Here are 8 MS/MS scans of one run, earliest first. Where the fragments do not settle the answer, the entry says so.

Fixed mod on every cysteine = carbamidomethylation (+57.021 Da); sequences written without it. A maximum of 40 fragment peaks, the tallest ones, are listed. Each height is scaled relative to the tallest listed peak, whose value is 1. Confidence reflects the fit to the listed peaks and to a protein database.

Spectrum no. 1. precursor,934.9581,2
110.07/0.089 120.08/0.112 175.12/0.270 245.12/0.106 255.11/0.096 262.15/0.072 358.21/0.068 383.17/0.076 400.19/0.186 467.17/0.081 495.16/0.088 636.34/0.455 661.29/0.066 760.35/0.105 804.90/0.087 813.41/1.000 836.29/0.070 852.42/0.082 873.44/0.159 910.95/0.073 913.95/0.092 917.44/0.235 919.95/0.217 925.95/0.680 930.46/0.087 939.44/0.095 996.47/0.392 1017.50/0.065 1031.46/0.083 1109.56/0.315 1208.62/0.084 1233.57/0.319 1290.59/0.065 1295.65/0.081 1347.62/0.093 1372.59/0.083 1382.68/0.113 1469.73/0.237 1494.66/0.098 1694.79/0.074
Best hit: GADRSSSVLGSSEGGFLSR
ID confidence: 99%
Elemental formula: C76H125N25O30
Matched intensity: 82%
Cleavages seen: 15 of 18
Neutral mass: 1867.902 Da
Order not fixed by the main ion series: G1-D3, S12-E13
Peak identities:
110.07/0.089[unknown] 120.08/0.112[imm. F] 175.12/0.270[y1] 245.12/0.106[y2-NH3] 255.11/0.096[unknown] 262.15/0.072[y2] 358.21/0.068[y3-NH3] 383.17/0.076[b4-NH3] 400.19/0.186[b4] 467.17/0.081[unknown] 495.16/0.088[unknown] 636.34/0.455[y6] 661.29/0.066[b7] 760.35/0.105[b8] 804.90/0.087[y16-NH3²⁺] 813.41/1.000[y16²⁺] 836.29/0.070[unknown] 852.42/0.082[y8] 873.44/0.159[b9] 910.95/0.073[unknown] 913.95/0.092[unknown] 917.44/0.235[unknown] 919.95/0.217[unknown] 925.95/0.680[parent-H2O²⁺] 930.46/0.087[b10] 939.44/0.095[y9] 996.47/0.392[y10] 1017.50/0.065[b11] 1031.46/0.083[unknown] 1109.56/0.315[y11] 1208.62/0.084[y12] 1233.57/0.319[b13] 1290.59/0.065[b14] 1295.65/0.081[y13] 1347.62/0.093[b15] 1372.59/0.083[unknown] 1382.68/0.113[y14] 1469.73/0.237[y15] 1494.66/0.098[b16] 1694.79/0.074[b18]

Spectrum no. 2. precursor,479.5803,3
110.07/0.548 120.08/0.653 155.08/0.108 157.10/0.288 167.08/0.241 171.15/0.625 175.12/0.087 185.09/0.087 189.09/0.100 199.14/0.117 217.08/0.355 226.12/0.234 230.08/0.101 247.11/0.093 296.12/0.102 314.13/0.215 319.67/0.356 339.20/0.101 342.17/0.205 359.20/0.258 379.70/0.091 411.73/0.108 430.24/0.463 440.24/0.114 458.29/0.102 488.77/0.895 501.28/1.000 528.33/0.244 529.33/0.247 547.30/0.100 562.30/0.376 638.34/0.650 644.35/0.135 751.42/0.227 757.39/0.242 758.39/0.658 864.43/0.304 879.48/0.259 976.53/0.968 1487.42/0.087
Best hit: PSEFPGALHAAPSR
ID confidence: 99%
Elemental formula: C64H97N19O19
Matched intensity: 75%
Cleavages seen: 11 of 13
Neutral mass: 1435.719 Da
Order not fixed by the main ion series: P1-S2, P12-S13
Peak identities:
110.07/0.548[imm. H] 120.08/0.653[imm. F] 155.08/0.108[int. PG] 157.10/0.288[a2] 167.08/0.241[b2-H2O] 171.15/0.625[unknown] 175.12/0.087[y1] 185.09/0.087[b2] 189.09/0.100[int. SE-CO] 199.14/0.117[unknown] 217.08/0.355[int. SE] 226.12/0.234[int. PGA] 230.08/0.101[unknown] 247.11/0.093[unknown] 296.12/0.102[b3-H2O] 314.13/0.215[b3] 319.67/0.356[y6²⁺] 339.20/0.101[int. PGAL] 342.17/0.205[y3-NH3] 359.20/0.258[y3] 379.70/0.091[unknown] 411.73/0.108[y8²⁺] 430.24/0.463[y4] 440.24/0.114[y9²⁺] 458.29/0.102[unknown] 488.77/0.895[y10²⁺] 501.28/1.000[y5] 528.33/0.244[unknown] 529.33/0.247[unknown] 547.30/0.100[int. PGALHA] 562.30/0.376[y11²⁺] 638.34/0.650[y6] 644.35/0.135[unknown] 751.42/0.227[y7] 757.39/0.242[unknown] 758.39/0.658[unknown] 864.43/0.304[unknown] 879.48/0.259[y9] 976.53/0.968[y10] 1487.42/0.087[unknown]

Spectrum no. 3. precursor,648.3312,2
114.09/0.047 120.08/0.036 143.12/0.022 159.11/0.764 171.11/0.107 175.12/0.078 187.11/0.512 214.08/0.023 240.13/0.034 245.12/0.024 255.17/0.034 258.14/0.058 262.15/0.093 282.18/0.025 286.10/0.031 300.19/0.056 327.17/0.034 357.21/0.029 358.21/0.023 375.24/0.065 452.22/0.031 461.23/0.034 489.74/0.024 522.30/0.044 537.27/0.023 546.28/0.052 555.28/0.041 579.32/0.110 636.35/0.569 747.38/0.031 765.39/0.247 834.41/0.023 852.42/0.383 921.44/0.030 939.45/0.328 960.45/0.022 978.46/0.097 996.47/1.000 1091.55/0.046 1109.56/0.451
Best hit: SVLGSSEGGFLSR
ID confidence: 99%
Elemental formula: C55H90N16O20
Matched intensity: 95%
Cleavages seen: 11 of 12
Neutral mass: 1294.648 Da
Order not fixed by the main ion series: S1-V2
Peak identities:
114.09/0.047[unknown] 120.08/0.036[imm. F] 143.12/0.022[int. LG-CO] 159.11/0.764[a2] 171.11/0.107[int. LG] 175.12/0.078[y1] 187.11/0.512[b2] 214.08/0.023[unknown] 240.13/0.034[int. LGS-H2O] 245.12/0.024[y2-NH3] 255.17/0.034[unknown] 258.14/0.058[int. LGS] 262.15/0.093[y2] 282.18/0.025[b3-H2O] 286.10/0.031[unknown] 300.19/0.056[b3] 327.17/0.034[unknown] 357.21/0.029[b4] 358.21/0.023[y3-NH3] 375.24/0.065[y3] 452.22/0.031[unknown] 461.23/0.034[y9-H2O²⁺] 489.74/0.024[y10-H2O²⁺] 522.30/0.044[y4] 537.27/0.023[unknown] 546.28/0.052[y11-H2O²⁺] 555.28/0.041[y11²⁺] 579.32/0.110[y5] 636.35/0.569[y6] 747.38/0.031[y7-H2O] 765.39/0.247[y7] 834.41/0.023[y8-H2O] 852.42/0.383[y8] 921.44/0.030[unknown] 939.45/0.328[y9] 960.45/0.022[unknown] 978.46/0.097[y10-H2O] 996.47/1.000[y10] 1091.55/0.046[y11-H2O] 1109.56/0.451[y11]

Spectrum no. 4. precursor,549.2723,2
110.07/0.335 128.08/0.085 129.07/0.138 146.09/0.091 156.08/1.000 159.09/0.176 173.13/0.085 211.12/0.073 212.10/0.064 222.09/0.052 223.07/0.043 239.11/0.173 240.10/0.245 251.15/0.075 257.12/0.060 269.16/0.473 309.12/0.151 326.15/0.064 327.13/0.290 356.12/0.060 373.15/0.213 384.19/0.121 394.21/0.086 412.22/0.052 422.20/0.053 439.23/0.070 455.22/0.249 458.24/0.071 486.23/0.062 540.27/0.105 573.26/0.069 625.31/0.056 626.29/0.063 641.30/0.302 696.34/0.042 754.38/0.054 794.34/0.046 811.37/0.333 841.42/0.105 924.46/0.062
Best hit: QQSLWADIH
ID confidence: 99%
Elemental formula: C49H72N14O15
Matched intensity: 81%
Cleavages seen: 7 of 8
Neutral mass: 1096.530 Da
Order not fixed by the main ion series: none
Peak identities:
110.07/0.335[imm. H] 128.08/0.085[unknown] 129.07/0.138[unknown] 146.09/0.091[unknown] 156.08/1.000[y1] 159.09/0.176[imm. W] 173.13/0.085[unknown] 211.12/0.073[unknown] 212.10/0.064[unknown] 222.09/0.052[unknown] 223.07/0.043[unknown] 239.11/0.173[b2-H2O] 240.10/0.245[b2-NH3] 251.15/0.075[y2-H2O] 257.12/0.060[b2] 269.16/0.473[y2] 309.12/0.151[unknown] 326.15/0.064[b3-H2O] 327.13/0.290[b3-NH3] 356.12/0.060[unknown] 373.15/0.213[int. WAD] 384.19/0.121[y3] 394.21/0.086[unknown] 412.22/0.052[unknown] 422.20/0.053[unknown] 439.23/0.070[b4-H2O] 455.22/0.249[y4] 458.24/0.071[int. SLWA] 486.23/0.062[int. LWAD] 540.27/0.105[parent-H2O²⁺] 573.26/0.069[unknown] 625.31/0.056[b5-H2O] 626.29/0.063[b5-NH3] 641.30/0.302[y5] 696.34/0.042[b6-H2O] 754.38/0.054[y6] 794.34/0.046[unknown] 811.37/0.333[b7-H2O] 841.42/0.105[y7] 924.46/0.062[b8-H2O]

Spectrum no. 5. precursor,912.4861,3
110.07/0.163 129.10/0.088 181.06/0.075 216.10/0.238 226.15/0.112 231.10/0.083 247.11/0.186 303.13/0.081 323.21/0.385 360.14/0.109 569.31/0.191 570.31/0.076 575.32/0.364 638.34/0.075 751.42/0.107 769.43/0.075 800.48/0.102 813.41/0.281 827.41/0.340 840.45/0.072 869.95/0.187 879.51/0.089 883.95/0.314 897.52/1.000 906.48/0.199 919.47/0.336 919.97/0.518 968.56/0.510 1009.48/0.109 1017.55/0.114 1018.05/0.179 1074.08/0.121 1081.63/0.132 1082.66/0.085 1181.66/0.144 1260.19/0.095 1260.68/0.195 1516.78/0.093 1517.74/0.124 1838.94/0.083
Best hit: SQSATLLGQRWSSNHLAPPKPMSLK selected as M+1
ID confidence: 90%
Elemental formula: C120H196N36O35S
Matched intensity: 72%
Cleavages seen: 10 of 24
Neutral mass: 2734.436 Da (M+1 peak)
Order not fixed by the main ion series: S1-Q2, A4-L6, G8-N14, P19-K20, P21-K25
Peak identities:
110.07/0.163[imm. H] 129.10/0.088[y1-H2O] 181.06/0.075[unknown] 216.10/0.238[b2] 226.15/0.112[int. PK] 231.10/0.083[unknown] 247.11/0.186[unknown] 303.13/0.081[b3] 323.21/0.385[int. PPK] 360.14/0.109[unknown] 569.31/0.191[unknown] 570.31/0.076[unknown] 575.32/0.364[y5] 638.34/0.075[unknown] 751.42/0.107[unknown] 769.43/0.075[unknown] 800.48/0.102[y7] 813.41/0.281[unknown] 827.41/0.340[b15²⁺] 840.45/0.072[y23³⁺] 869.95/0.187[unknown] 879.51/0.089[y8-H2O] 883.95/0.314[b16²⁺] 897.52/1.000[y8] 906.48/0.199[parent-NH3³⁺] 919.47/0.336[b17²⁺] 919.97/0.518[b17²⁺ iso1] 968.56/0.510[y9] 1009.48/0.109[unknown] 1017.55/0.114[y18²⁺] 1018.05/0.179[y18²⁺ iso1] 1074.08/0.121[y19²⁺] 1081.63/0.132[y10] 1082.66/0.085[unknown] 1181.66/0.144[unknown] 1260.19/0.095[y23²⁺] 1260.68/0.195[unknown] 1516.78/0.093[b14] 1517.74/0.124[unknown] 1838.94/0.083[unknown]

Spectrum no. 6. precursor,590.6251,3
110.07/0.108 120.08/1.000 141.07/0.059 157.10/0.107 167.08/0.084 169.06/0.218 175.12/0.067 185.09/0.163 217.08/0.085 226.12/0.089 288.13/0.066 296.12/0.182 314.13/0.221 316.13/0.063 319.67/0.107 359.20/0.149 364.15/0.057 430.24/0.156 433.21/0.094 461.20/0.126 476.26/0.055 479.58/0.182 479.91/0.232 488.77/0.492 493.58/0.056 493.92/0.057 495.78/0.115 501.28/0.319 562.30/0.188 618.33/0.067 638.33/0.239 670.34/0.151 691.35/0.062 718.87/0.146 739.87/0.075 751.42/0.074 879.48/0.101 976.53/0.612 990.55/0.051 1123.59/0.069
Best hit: [Acetyl]-SGFPSEFPGALHAAPSR
ID confidence: 99%
Elemental formula: C80H116N22O24
Matched intensity: 89%
Cleavages seen: 11 of 16
Neutral mass: 1768.853 Da
Order not fixed by the main ion series: S1-F3, S5-E6, G9-A10, P15-S16
Peak identities:
110.07/0.108[imm. H] 120.08/1.000[imm. F] 141.07/0.059[unknown] 157.10/0.107[int. PS-CO] 167.08/0.084[int. PS-H2O] 169.06/0.218[b2-H2O] 175.12/0.067[y1] 185.09/0.163[int. PS] 217.08/0.085[int. SE] 226.12/0.089[int. PGA] 288.13/0.066[unknown] 296.12/0.182[int. PSE-H2O] 314.13/0.221[int. PSE] 316.13/0.063[b3-H2O] 319.67/0.107[y6²⁺] 359.20/0.149[y3] 364.15/0.057[int. SEF] 430.24/0.156[y4] 433.21/0.094[unknown] 461.20/0.126[int. FPSE] 476.26/0.055[int. PGALH] 479.58/0.182[y14³⁺] 479.91/0.232[y14³⁺ iso1] 488.77/0.492[y10²⁺] 493.58/0.056[unknown] 493.92/0.057[unknown] 495.78/0.115[unknown] 501.28/0.319[y5] 562.30/0.188[y11²⁺] 618.33/0.067[unknown] 638.33/0.239[y6] 670.34/0.151[y13²⁺] 691.35/0.062[unknown] 718.87/0.146[y14²⁺] 739.87/0.075[unknown] 751.42/0.074[y7] 879.48/0.101[y9] 976.53/0.612[y10] 990.55/0.051[unknown] 1123.59/0.069[y11]

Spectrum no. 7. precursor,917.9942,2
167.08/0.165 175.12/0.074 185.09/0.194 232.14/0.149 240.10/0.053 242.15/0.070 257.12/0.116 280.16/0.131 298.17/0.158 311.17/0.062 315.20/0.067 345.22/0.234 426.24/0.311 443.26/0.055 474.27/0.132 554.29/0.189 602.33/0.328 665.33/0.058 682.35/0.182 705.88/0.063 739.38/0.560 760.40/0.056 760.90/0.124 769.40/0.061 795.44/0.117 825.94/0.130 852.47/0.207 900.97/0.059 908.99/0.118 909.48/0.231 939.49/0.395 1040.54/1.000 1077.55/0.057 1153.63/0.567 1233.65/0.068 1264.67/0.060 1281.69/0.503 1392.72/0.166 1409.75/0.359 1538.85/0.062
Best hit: PSLQQQITSLHQELGR
ID confidence: 99%
Elemental formula: C78H131N25O26
Matched intensity: 94%
Cleavages seen: 14 of 15
Neutral mass: 1833.974 Da
Order not fixed by the main ion series: P1-S2
Peak identities:
167.08/0.165[b2-H2O] 175.12/0.074[y1] 185.09/0.194[b2] 232.14/0.149[y2] 240.10/0.053[unknown] 242.15/0.070[int. LQ] 257.12/0.116[int. QQ] 280.16/0.131[b3-H2O] 298.17/0.158[b3] 311.17/0.062[unknown] 315.20/0.067[unknown] 345.22/0.234[y3] 426.24/0.311[b4] 443.26/0.055[unknown] 474.27/0.132[y4] 554.29/0.189[b5] 602.33/0.328[y5] 665.33/0.058[b6-NH3] 682.35/0.182[b6] 705.88/0.063[unknown] 739.38/0.560[y6] 760.40/0.056[y13-H2O²⁺] 760.90/0.124[y13-NH3²⁺] 769.40/0.061[y13²⁺] 795.44/0.117[b7] 825.94/0.130[y14²⁺] 852.47/0.207[y7] 900.97/0.059[unknown] 908.99/0.118[parent-H2O²⁺] 909.48/0.231[parent-NH3²⁺] 939.49/0.395[y8] 1040.54/1.000[y9] 1077.55/0.057[unknown] 1153.63/0.567[y10] 1233.65/0.068[b11] 1264.67/0.060[y11-NH3] 1281.69/0.503[y11] 1392.72/0.166[y12-NH3] 1409.75/0.359[y12] 1538.85/0.062[unknown]

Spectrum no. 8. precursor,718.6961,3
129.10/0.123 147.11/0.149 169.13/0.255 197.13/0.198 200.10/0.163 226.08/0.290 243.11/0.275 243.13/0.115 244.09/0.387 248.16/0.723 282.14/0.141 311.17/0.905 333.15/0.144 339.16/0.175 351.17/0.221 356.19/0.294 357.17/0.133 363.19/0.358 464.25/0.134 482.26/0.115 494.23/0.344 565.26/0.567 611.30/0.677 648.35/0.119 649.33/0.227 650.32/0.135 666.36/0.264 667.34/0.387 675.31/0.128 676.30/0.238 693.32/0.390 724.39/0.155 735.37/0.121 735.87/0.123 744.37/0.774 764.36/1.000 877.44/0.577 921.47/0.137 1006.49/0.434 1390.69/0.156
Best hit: Q[Deamidated]NLPVNPPSSLEIAQAMDTK
ID confidence: 35%
Other contenders: QN[Deamidated]LPVNPPSSLEIAQAMDTK (confidence 35%); QNLPVN[Deamidated]PPSSLEIAQAMDTK (confidence 25%)
The fragments leave the site open.
Neutral mass: 2153.066 Da
Peak identities, assuming the first:
129.10/0.123[y1-H2O] 147.11/0.149[y1] 169.13/0.255[int. PV-CO] 197.13/0.198[int. PV] 200.10/0.163[int. AQ] 226.08/0.290[b2-H2O] 243.11/0.275[unknown] 243.13/0.115[int. LE] 244.09/0.387[b2] 248.16/0.723[y2] 282.14/0.141[int. PPS] 311.17/0.905[int. PVN] 333.15/0.144[unknown] 339.16/0.175[b3-H2O] 351.17/0.221[unknown] 356.19/0.294[unknown] 357.17/0.133[b3] 363.19/0.358[y3] 464.25/0.134[unknown] 482.26/0.115[int. PPSSL] 494.23/0.344[y4] 565.26/0.567[y5] 611.30/0.677[int. PPSSLE] 648.35/0.119[unknown] 649.33/0.227[b6-H2O] 650.32/0.135[unknown] 666.36/0.264[unknown] 667.34/0.387[b6] 675.31/0.128[y6-H2O] 676.30/0.238[y6-NH3] 693.32/0.390[y6] 724.39/0.155[unknown] 735.37/0.121[y14-H2O²⁺] 735.87/0.123[y14-NH3²⁺] 744.37/0.774[y14²⁺] 764.36/1.000[y7] 877.44/0.577[y8] 921.47/0.137[unknown] 1006.49/0.434[y9] 1390.69/0.156[y13]

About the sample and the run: Biological source: Homo sapiens. Fragmented using HCD.